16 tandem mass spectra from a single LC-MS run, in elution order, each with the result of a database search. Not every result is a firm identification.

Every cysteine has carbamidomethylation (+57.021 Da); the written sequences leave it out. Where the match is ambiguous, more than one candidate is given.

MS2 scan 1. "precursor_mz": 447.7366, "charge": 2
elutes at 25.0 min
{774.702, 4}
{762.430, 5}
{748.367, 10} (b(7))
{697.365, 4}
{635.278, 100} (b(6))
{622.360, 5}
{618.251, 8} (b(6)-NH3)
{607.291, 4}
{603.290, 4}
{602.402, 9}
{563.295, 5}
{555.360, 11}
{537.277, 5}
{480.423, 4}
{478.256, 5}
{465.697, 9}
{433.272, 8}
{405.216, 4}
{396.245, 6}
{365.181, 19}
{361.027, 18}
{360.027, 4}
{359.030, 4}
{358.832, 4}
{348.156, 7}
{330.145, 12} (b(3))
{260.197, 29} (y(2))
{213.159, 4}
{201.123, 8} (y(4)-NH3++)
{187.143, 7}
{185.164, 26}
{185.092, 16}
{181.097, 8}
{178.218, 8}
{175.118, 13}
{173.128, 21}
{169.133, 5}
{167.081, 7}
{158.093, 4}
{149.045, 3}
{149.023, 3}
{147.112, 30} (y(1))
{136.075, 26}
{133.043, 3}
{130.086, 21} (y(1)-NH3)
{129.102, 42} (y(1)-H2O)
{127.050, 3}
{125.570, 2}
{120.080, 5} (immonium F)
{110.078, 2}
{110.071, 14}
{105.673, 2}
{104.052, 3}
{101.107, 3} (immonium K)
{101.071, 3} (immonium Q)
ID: SQNFSALK (confidence 0.25); anything else (confidence 0.75)

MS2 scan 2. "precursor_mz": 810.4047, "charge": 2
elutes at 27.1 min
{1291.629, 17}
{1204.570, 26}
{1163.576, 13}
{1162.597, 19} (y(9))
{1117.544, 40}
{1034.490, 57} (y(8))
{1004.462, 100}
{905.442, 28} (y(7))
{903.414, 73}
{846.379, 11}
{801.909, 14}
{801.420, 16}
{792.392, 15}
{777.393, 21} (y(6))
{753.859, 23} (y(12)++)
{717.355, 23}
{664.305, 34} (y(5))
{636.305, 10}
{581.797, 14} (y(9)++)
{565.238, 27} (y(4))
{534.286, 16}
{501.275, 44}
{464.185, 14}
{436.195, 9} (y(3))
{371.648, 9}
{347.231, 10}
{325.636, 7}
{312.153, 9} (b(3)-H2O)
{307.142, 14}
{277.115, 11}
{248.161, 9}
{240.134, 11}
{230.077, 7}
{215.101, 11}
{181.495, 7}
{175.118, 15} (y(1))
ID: LSEQKEQLVETCR (confidence 0.99)
PTMs: only the fixed ones; Chemical formula: C66H114N20O25S; Bonds covered: 9 of 12
Probable co-eluting peptide: VDNSSLTGESEPQTR, 2+, precursor 810.38. Ions: b(2) 215.101, y(4) 501.275, y(8) 903.414, y(9) 1004.462, y(10) 1117.544, y(11) 1204.570

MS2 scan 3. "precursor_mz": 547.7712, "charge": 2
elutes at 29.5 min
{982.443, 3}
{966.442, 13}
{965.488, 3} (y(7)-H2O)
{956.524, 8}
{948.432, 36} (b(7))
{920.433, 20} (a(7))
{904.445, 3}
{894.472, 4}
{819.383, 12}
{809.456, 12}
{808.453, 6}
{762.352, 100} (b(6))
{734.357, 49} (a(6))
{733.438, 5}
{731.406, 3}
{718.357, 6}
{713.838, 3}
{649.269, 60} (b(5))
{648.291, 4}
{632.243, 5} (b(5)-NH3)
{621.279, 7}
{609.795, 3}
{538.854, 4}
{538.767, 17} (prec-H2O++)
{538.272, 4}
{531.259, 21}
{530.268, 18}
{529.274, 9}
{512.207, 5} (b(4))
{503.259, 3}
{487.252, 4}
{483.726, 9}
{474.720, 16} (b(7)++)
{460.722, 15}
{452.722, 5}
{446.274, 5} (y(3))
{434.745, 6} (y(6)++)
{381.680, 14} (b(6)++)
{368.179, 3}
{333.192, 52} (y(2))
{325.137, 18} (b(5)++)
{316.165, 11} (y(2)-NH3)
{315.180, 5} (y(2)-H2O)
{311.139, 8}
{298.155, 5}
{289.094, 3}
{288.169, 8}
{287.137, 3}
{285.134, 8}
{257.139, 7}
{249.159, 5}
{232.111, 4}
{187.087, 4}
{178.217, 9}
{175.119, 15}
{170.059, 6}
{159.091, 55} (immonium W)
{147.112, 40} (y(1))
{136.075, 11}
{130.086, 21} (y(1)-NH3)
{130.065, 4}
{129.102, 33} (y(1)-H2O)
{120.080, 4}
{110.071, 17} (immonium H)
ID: [-17.0265]-QDREHLWK (confidence 0.99)
PTMs: cyclisation to pyroglutamate on the N-terminus; Chemical formula: C49H71N15O14; Bonds covered: 5 of 7

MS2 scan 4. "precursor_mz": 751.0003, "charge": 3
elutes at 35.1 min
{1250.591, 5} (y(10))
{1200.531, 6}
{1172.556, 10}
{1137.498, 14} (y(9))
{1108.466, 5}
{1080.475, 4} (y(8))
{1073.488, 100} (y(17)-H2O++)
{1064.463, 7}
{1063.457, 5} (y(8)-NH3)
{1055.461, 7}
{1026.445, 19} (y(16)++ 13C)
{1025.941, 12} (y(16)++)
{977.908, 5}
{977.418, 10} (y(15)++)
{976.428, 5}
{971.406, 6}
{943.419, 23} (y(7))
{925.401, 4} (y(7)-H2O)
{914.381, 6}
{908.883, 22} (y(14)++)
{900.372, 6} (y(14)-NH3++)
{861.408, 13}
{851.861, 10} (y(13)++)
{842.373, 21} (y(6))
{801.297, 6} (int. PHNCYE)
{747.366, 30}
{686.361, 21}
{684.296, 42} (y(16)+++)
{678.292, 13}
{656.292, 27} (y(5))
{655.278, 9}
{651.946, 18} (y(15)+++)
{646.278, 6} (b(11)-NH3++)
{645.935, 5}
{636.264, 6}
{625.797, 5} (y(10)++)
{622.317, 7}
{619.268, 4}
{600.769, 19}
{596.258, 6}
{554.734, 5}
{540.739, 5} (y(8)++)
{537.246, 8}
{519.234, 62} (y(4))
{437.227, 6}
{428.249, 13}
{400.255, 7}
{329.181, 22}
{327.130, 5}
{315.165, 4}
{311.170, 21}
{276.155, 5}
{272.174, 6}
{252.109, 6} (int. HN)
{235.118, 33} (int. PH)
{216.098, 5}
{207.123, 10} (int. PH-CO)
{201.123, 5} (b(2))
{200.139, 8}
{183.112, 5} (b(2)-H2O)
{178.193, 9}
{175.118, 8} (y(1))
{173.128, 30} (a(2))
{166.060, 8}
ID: SIPHNCYEIGHTWHPSCR (confidence 0.99)
PTMs: only the fixed ones; Chemical formula: C97H139N31O28S2; Bonds covered: 12 of 17
Probable co-eluting peptide: LSQVPDNPPDYQK, 2+, precursor 750.87. Ions: b(3) 329.181, b(4) 428.249, y(6) 747.366, y(7) 861.408, y(8) 976.428, y(10) 1172.556

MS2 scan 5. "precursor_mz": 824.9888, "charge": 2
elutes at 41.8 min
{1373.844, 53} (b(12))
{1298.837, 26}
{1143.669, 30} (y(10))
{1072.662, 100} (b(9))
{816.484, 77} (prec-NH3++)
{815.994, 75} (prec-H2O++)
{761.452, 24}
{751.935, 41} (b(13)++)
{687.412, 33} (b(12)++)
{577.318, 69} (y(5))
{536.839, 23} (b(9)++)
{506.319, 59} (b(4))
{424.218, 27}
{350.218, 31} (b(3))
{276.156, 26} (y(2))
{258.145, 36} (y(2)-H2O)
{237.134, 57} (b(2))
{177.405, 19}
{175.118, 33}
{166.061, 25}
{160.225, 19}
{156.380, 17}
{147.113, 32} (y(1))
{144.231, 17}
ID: VHLRPLKLDSTLEK (confidence 0.90)
PTMs: none; Chemical formula: C74H129N21O21; Bonds covered: 6 of 13

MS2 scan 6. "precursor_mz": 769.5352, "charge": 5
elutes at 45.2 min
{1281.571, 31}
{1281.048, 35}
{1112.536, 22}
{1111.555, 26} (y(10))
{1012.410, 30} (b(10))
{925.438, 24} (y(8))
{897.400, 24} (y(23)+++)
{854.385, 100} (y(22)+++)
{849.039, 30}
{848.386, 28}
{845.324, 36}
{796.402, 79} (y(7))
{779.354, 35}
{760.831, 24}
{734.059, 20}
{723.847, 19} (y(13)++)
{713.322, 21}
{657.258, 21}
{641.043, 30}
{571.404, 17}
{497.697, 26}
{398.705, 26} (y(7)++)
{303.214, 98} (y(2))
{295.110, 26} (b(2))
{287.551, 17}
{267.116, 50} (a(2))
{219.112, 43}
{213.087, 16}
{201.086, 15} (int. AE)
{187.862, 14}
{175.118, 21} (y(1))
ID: YMGTESQGSAAAEPEDDSFHWTPHTSVEPGHSDKR (confidence 0.90)
PTMs: none; Chemical formula: C163H235N47O60S; Bonds covered: 10 of 34

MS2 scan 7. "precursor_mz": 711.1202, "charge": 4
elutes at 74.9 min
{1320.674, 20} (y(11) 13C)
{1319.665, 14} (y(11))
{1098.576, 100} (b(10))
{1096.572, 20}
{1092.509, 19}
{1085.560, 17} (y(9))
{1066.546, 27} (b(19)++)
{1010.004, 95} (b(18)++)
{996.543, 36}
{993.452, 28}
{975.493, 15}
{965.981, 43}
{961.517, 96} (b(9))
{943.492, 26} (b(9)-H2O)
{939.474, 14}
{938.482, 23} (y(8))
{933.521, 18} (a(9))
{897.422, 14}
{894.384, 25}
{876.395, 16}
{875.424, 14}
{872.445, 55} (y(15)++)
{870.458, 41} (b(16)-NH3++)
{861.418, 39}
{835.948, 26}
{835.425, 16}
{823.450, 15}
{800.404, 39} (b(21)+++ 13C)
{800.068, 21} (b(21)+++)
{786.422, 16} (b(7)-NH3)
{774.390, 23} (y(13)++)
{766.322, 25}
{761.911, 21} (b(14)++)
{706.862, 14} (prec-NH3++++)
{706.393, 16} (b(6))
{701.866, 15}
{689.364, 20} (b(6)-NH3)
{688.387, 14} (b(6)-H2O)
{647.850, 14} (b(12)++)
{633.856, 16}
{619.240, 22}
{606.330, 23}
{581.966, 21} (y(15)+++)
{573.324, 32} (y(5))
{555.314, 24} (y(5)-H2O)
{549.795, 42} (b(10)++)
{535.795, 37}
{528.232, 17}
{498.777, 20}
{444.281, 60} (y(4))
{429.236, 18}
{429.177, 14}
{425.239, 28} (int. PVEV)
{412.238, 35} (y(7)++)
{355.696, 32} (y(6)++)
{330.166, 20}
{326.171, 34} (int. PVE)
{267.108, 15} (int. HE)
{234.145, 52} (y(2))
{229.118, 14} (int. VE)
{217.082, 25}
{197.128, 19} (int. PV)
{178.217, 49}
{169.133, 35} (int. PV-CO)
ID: LLGHREPSAHPVEVFSFDLHEPLSK (confidence 0.99)
PTMs: none; Chemical formula: C130H197N35O37; Bonds covered: 12 of 24

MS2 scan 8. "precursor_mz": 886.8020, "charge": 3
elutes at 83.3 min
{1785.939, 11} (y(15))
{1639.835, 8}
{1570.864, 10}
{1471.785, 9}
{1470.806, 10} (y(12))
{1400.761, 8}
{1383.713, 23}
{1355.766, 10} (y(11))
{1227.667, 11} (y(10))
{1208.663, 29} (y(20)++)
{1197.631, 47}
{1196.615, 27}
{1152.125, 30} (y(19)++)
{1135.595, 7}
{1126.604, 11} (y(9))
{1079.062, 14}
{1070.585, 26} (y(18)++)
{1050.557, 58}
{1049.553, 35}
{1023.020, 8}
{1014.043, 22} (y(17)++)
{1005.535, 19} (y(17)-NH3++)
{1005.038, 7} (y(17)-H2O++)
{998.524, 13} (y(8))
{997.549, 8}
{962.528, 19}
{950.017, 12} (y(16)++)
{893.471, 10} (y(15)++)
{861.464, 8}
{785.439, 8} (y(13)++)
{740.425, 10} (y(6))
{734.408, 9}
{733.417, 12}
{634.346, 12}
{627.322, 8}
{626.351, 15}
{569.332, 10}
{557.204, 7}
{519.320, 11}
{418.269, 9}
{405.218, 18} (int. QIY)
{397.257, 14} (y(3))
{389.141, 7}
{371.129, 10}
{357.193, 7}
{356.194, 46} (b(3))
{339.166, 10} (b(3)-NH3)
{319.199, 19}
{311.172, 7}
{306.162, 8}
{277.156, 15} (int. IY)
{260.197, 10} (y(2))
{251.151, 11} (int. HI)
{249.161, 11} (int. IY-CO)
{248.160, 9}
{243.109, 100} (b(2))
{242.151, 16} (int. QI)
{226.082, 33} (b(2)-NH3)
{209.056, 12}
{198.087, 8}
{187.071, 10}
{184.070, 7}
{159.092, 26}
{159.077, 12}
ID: NQIYIQLSEVDKTKEELTEHIK (confidence 0.99)
PTMs: none; Chemical formula: C117H192N30O40; Bonds covered: 15 of 21

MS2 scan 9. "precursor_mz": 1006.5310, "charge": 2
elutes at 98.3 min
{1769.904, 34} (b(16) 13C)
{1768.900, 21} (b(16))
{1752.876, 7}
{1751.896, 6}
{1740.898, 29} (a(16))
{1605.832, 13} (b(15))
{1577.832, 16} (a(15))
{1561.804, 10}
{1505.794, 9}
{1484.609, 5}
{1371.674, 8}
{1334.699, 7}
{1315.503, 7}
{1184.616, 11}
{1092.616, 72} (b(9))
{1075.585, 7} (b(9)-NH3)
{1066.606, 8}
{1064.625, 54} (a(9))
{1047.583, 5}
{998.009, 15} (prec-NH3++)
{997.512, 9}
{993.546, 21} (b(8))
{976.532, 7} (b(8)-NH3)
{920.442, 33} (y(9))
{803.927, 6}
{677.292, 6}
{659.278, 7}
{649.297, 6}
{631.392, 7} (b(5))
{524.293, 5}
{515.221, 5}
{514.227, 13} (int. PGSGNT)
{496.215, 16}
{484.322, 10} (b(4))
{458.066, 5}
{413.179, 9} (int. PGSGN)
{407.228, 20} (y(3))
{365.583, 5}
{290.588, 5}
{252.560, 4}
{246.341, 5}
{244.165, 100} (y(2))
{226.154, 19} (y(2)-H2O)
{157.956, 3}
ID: RTLLFTFNVPGSGNTYPK (confidence 0.90)
PTMs: none; Chemical formula: C93H142N24O26; Bonds covered: 6 of 17

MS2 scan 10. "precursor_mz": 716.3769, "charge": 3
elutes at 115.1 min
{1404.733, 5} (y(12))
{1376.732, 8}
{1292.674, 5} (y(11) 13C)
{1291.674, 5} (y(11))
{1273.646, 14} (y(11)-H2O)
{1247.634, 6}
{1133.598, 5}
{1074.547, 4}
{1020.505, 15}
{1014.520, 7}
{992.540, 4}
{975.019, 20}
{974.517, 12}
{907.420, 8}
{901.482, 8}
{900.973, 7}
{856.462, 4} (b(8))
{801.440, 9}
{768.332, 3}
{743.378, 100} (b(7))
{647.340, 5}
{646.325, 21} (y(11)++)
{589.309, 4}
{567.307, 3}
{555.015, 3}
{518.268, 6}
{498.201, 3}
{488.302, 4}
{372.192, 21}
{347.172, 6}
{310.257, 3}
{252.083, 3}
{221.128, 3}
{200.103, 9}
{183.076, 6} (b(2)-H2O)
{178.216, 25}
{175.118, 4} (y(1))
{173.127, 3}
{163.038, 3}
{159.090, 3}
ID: AEMGIQLIVQDKESVFSPR (confidence 0.60); anything else (confidence 0.40)

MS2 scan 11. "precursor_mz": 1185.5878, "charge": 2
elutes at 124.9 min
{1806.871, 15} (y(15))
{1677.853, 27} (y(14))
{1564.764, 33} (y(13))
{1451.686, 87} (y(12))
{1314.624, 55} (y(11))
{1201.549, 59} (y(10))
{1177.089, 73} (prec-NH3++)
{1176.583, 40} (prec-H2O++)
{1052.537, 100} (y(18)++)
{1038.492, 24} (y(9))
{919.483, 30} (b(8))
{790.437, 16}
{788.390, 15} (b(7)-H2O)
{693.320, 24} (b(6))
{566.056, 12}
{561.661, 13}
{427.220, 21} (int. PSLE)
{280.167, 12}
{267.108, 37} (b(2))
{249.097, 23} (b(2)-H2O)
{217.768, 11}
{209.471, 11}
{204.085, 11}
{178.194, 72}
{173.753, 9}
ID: EHPSLELLHLYFNELSSEGR (confidence 0.90)
PTMs: none; Chemical formula: C106H160N28O34; Bonds covered: 8 of 19

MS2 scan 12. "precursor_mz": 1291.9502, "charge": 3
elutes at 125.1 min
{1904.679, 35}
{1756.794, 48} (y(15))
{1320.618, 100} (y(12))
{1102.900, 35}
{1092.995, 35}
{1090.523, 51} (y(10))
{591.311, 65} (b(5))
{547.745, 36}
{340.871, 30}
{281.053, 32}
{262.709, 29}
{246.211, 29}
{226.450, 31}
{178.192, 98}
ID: GKEYIPADTVLLSSSEPQAMCYIETSNLDGETNLK (confidence 0.60); anything else (confidence 0.40)

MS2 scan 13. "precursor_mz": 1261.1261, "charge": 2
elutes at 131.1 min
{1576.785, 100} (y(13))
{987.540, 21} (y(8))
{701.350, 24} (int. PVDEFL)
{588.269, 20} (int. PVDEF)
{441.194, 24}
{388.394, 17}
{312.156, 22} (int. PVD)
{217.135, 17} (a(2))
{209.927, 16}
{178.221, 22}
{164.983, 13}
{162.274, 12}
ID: MLPVDEFLPVMFDKHPVSEYK (confidence 0.60); anything else (confidence 0.40)

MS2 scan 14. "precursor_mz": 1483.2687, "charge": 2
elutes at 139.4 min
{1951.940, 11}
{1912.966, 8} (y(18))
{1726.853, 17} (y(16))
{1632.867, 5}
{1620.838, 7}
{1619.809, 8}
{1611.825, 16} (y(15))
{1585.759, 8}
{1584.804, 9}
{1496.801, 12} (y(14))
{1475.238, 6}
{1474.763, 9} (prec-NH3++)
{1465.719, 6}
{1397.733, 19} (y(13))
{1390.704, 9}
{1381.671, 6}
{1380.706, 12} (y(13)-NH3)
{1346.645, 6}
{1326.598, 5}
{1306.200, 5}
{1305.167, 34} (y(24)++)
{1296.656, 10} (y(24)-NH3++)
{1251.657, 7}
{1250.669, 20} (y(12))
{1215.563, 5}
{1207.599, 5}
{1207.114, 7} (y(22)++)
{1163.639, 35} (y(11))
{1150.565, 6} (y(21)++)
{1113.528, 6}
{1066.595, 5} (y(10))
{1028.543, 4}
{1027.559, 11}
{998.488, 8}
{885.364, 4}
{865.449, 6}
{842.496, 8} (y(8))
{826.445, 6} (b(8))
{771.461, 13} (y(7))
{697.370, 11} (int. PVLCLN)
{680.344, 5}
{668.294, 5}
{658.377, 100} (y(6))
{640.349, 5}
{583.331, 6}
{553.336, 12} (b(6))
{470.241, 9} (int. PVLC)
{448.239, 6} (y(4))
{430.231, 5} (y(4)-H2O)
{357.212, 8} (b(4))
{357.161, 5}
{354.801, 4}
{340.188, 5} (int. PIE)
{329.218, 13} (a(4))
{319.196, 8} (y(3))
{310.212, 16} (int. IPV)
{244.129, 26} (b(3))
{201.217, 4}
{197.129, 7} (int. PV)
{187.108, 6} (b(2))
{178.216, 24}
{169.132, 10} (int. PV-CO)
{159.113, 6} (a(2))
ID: SVGIPVLCLNSVDDVFSPSHAIPIETAK (confidence 0.99)
PTMs: only the fixed ones; Chemical formula: C132H213N33O42S; Bonds covered: 19 of 27

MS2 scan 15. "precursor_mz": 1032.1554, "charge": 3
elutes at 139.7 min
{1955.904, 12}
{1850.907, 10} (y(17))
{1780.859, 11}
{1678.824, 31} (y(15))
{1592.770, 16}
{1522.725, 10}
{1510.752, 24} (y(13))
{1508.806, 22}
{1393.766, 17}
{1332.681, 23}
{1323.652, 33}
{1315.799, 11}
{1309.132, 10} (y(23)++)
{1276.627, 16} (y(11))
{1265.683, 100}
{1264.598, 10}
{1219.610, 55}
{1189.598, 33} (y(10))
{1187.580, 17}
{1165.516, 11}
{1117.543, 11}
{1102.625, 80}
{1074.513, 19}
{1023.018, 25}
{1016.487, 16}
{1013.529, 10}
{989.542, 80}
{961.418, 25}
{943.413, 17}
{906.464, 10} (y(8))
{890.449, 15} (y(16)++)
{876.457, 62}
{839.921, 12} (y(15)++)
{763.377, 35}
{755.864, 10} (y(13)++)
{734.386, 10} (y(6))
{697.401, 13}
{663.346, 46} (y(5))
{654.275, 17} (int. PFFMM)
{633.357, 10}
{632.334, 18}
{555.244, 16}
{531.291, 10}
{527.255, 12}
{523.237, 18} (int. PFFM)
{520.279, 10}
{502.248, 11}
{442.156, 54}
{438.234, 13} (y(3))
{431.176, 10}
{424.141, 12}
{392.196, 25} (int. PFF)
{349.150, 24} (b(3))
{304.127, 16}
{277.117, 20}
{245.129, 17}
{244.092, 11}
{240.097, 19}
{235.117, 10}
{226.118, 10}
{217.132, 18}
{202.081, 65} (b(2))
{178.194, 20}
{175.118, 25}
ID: SNFEPFFMMIATPAPHSPWTAAPQYQK (confidence 0.99)
PTMs: none; Chemical formula: C145H204N34O38S2; Bonds covered: 13 of 26

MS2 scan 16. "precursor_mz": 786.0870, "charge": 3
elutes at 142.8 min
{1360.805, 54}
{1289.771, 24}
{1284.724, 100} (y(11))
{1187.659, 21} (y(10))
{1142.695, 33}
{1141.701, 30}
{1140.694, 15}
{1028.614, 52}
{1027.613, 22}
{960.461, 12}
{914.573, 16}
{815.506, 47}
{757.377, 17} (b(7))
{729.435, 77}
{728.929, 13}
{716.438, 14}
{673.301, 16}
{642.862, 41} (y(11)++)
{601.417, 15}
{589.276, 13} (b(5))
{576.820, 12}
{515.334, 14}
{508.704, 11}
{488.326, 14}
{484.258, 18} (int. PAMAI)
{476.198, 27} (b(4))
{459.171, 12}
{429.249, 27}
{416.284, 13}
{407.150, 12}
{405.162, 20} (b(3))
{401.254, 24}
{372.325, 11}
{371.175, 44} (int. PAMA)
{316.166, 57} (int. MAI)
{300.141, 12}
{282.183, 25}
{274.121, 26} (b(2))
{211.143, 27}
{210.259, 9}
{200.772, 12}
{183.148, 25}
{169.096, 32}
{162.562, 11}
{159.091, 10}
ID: ICMAIPAMAIPPLIMDTLEKK (confidence 0.90)
PTMs: only the fixed ones; Chemical formula: C105H182N24O28S4; Bonds covered: 7 of 20
Probable co-eluting peptide: IPAFLNVVDIAGLVK, 2+, precursor 784.97. Ions: b(2) 211.143, b(3) 282.183, y(4) 416.284, b(4) 429.249, y(10) 1027.613, y(11) 1140.694

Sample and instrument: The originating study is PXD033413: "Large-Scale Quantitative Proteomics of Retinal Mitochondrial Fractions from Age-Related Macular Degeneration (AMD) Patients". The biological material was derived from Homo sapiens. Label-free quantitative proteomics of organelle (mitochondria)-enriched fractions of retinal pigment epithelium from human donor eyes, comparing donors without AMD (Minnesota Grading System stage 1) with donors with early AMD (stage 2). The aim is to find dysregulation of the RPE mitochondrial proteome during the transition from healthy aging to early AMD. Sample details: material: retinal pigment epithelium, organelle-enriched fraction; clinical group: early AMD (Minnesota Grading System stage 2). Proteolytic enzyme: trypsin. Measured on Orbitrap Fusion Lumos.